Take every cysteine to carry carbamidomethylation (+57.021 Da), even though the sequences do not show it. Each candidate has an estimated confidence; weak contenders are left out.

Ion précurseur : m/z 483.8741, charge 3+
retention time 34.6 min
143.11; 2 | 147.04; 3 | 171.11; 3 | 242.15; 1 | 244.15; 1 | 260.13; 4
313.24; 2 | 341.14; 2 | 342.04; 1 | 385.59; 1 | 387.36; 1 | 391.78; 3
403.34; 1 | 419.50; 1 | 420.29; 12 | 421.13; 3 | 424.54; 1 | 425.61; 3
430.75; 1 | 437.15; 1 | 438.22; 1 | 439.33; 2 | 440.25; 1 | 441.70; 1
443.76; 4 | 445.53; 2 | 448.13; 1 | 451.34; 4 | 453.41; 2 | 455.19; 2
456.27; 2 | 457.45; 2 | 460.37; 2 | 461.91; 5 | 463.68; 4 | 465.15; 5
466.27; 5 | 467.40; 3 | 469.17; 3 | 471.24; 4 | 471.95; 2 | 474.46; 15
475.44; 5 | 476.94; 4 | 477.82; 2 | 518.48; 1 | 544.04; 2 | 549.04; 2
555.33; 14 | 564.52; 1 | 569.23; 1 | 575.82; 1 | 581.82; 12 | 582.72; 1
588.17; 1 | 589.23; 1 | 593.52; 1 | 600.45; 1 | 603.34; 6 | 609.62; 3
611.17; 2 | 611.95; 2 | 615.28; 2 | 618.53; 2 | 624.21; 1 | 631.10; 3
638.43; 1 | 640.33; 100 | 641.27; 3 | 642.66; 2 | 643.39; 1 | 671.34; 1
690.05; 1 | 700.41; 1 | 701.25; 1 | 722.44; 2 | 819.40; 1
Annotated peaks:
y1 +K: 147.04
y8 2+: 555.33
y10 2+ +GI: 640.33
b2 +AV: 171.11
b4 +GI: 341.14
a2: 143.11
Potential peptides:
1. AVGIWHCGS[+27.9949]CM[+15.9949]K	moderate, 70%
2. AVGIWH[+15.9949]CGS[+27.9949]CMK	very low, 10%
3. AVGIWHCGSCM[+15.9949]K[+27.9949]	very low, 5%
The peaks do not settle the modification site.
Protein: Large ribosomal subunit protein eL43 (RPL37A, P61513); Position in protein: 51-62; Measured neutral mass: 1448.600 Da

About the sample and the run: The origin of the sample is Homo sapiens. Proximity labeling was used to identify Siglec-7 counterreceptor proteins on the chronic lymphocytic leukemia B cell line JVM-3. Cells were labeled with peroxidase-complexed wild-type Siglec-7-Fc or the binding-deficient Siglec-7(R124A)-Fc control, and biotinylated proteins were captured and identified by LC-MS/MS. Sample conditions: strain: JVM-3; material: cells; treatment: Siglec-7(R124A)-Fc binding-deficient control bait; extract: streptavidin pull-down of proximity-biotinylated proteins. The protein sample was treated with trypsin for digestion. Acquisition details: instrument LTQ Orbitrap Elite, fragmentation CID. MS2 resolution: low (0.5 m/z tolerance).